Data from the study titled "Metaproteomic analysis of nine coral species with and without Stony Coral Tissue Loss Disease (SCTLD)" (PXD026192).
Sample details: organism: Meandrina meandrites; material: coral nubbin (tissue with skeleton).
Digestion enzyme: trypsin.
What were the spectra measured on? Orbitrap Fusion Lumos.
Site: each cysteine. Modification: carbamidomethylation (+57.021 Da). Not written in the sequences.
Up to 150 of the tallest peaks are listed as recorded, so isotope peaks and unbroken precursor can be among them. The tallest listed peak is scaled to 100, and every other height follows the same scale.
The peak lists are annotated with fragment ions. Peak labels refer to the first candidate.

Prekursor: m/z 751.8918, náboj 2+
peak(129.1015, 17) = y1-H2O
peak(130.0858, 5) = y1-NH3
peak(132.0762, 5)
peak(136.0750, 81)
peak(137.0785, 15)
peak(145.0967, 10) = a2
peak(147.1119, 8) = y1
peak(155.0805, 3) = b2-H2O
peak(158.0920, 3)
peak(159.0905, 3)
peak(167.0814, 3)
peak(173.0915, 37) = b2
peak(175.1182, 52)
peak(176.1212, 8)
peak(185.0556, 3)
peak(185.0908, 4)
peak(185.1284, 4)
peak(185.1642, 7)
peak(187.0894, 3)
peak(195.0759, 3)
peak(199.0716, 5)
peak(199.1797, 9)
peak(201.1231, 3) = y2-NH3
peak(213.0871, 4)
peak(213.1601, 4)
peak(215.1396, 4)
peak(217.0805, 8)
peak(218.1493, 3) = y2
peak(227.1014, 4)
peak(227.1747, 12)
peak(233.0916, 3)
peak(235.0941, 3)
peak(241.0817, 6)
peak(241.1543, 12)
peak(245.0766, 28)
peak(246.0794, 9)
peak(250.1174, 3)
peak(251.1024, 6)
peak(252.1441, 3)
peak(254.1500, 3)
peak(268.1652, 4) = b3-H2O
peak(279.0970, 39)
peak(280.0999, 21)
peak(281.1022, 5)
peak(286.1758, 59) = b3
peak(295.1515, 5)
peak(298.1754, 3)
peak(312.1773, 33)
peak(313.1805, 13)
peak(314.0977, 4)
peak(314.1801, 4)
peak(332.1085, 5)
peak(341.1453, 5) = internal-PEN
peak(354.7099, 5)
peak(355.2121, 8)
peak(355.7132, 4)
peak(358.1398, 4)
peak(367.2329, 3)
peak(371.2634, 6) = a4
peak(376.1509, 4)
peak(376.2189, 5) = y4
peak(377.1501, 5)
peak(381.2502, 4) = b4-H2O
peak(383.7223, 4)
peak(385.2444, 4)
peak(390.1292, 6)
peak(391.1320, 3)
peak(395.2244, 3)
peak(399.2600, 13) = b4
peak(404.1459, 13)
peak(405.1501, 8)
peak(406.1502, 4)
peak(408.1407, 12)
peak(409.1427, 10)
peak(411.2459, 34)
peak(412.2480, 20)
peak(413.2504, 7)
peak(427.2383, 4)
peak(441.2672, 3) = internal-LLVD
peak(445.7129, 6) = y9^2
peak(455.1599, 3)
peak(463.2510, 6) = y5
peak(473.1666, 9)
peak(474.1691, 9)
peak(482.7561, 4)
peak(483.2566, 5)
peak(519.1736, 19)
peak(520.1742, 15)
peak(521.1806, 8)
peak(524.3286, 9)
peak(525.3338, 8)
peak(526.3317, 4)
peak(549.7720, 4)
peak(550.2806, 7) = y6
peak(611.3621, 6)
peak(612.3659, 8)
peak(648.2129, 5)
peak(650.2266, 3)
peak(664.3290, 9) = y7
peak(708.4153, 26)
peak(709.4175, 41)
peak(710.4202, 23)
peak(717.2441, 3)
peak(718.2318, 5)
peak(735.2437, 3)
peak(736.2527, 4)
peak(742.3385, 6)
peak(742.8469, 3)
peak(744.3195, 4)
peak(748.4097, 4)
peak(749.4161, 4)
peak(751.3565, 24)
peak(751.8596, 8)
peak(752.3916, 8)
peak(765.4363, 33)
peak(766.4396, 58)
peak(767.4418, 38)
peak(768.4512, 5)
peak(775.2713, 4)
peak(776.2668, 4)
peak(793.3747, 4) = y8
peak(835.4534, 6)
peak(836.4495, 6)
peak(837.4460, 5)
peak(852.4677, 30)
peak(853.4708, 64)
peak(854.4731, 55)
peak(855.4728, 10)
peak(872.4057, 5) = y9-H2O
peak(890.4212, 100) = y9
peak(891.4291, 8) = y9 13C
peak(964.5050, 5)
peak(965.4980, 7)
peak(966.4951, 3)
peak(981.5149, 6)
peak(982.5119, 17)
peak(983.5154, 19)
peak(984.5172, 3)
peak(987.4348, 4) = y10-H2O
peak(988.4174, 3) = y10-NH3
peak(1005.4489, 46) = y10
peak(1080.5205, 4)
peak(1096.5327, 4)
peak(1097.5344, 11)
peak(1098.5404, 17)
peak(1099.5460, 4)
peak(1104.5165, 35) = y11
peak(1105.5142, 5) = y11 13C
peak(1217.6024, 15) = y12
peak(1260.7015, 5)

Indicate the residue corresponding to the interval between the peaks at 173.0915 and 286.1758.
The separation is 113.0843, consistent with leucine or isoleucine (L/I) at residue mass 113.0841.

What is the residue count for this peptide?
15 amino acid residues.

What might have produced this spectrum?
TALLVDPENSSSAAK [99%]

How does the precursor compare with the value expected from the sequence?
The calculated value is m/z 751.8885, and the resulting error is +4.4 ppm.

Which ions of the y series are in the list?
y1, y2, y4, y5, y6, y7, y8, y9, y10, y11 and y12.

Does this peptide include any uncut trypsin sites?
The peptide contains none.

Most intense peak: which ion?
m/z 890.4212 is assigned as y9, that is, the last 9 residues (PENSSSAAK), charge 1+.